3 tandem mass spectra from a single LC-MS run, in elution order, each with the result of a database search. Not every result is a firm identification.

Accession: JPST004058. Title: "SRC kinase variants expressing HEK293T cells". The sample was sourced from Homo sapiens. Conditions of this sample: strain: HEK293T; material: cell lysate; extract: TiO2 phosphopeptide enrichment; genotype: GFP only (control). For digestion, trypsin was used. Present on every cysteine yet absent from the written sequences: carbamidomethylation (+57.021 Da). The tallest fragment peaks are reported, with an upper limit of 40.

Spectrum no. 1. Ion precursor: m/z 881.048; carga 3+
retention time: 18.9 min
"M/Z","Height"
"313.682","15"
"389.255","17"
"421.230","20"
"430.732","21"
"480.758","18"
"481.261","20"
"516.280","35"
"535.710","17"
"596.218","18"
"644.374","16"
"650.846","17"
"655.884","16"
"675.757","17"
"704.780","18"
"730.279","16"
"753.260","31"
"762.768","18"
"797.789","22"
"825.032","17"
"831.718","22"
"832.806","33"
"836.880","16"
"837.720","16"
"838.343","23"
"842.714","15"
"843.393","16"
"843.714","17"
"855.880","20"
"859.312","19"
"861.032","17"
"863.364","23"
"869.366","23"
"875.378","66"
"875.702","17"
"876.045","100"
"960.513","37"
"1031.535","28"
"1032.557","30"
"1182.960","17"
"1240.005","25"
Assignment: M(+15.99)AEESSSSSSSSS(+79.97)PTAATSQQQQLK selected as M+1 (speculative, 15%); else M(+15.99)AEESSSSSSSS(+79.97)SPTAATSQQQQLK selected as M+1 (speculative, 5%); else M(+15.99)AEES(+79.97)SSSSSSSSPTAATSQQQQLK selected as M+1 (speculative, 5%); else M(+15.99)AEESS(+79.97)SSSSSSSPTAATSQQQQLK selected as M+1 (speculative, 5%); else none of these (fair, 70%)
The site of the modification is ambiguous.
Annotated peaks under the best match: 421.23 [y7-H2O²⁺]; 480.76 [y8²⁺]; 481.26 [y8²⁺ iso1]; 516.28 [y9²⁺]; 644.37 [y5]; 650.85 [y12²⁺]; 855.88 [y16-H2O²⁺]; 960.51 [y8]

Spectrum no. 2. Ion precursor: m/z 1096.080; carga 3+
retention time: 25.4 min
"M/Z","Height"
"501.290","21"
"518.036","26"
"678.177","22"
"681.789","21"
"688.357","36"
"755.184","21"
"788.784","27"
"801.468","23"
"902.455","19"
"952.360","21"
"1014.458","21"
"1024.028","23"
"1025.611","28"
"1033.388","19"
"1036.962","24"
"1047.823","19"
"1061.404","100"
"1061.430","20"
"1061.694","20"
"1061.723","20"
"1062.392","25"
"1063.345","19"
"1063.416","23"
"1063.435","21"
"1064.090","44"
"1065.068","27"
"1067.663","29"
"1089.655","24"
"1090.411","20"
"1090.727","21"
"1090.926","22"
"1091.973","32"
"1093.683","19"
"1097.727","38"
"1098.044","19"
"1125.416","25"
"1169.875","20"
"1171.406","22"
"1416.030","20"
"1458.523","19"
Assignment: unidentified

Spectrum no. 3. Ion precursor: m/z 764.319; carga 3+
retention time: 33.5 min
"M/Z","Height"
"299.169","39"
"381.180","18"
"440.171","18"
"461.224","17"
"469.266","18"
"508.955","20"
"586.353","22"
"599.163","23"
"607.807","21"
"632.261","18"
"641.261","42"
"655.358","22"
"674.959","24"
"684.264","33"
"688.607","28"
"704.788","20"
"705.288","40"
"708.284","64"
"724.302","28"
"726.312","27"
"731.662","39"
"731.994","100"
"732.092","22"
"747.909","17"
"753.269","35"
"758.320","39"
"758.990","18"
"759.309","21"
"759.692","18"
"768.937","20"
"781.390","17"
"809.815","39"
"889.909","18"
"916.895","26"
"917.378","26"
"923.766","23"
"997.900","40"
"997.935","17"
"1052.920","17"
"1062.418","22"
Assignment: GLGACTLLGS(+79.97)PRHS(+79.97)PSTS(+79.97)PR (tentative, 40%); else GLGACTLLGS(+79.97)PRHS(+79.97)PS(+79.97)TSPR (speculative, 15%); else GLGACTLLGS(+79.97)PRHS(+79.97)PST(+79.97)SPR (speculative, 5%); else none of these (tentative, 40%)
The site of the modification is ambiguous.
Annotated peaks under the best match: 299.17 [b4]; 632.26 [y10-H2O²⁺]; 641.26 [y10²⁺]; 688.61 [y17³⁺]; 724.30 [y6]; 731.66 [precursor-H3PO4³⁺]; 731.99 [precursor-H3PO4³⁺ iso1]; 753.27 [y12²⁺]; 758.32 [precursor-H2O³⁺]; 809.82 [y13²⁺]; 916.90 [y15²⁺]